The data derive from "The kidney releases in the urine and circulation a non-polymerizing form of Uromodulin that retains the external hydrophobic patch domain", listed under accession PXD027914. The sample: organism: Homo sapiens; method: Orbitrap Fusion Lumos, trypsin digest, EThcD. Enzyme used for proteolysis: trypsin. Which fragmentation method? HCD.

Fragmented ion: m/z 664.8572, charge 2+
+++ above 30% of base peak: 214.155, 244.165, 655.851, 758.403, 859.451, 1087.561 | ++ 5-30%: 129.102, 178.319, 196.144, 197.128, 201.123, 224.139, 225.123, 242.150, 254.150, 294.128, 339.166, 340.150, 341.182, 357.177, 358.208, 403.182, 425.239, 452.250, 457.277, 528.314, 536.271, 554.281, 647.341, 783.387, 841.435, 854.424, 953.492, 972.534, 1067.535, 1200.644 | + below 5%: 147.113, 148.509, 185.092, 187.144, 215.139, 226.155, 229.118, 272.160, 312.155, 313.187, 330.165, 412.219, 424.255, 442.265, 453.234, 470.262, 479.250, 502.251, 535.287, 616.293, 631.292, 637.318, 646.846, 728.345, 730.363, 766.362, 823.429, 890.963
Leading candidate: QLDITTEAVNPK
Reliability: very strong
Mods: none; Calculated mass: 1327.6983 Da; Mass error: +1.1 ppm; Intensity explained: 83%
Ion assignments:
147.113  y1
244.165  y2
358.208  y3
457.277  y4
528.314  y5
758.403  y7
859.451  y8
972.534  y9
1087.561  y10
1200.644  y11
242.150  b2
357.177  b3
470.262  b4
129.102  y1-H2O
226.155  y2-H2O
341.182  y3-NH3
841.435  y8-H2O
224.139  b2-H2O
225.123  b2-NH3
339.166  b3-H2O
340.150  b3-NH3
452.250  b4-H2O
453.234  b4-NH3
554.281  b5-NH3
783.387  b7-H2O
854.424  b8-H2O
953.492  b9-H2O
1067.535  b10-H2O
214.155  a2
442.265  a4
655.851  prec-H2O++
187.144  internal IT-CO
197.128  internal IT-H2O
201.123  internal LD-CO
215.139  internal IT
229.118  internal LD
312.155  internal DIT-H2O
330.165  internal DIT
403.182  internal TTEA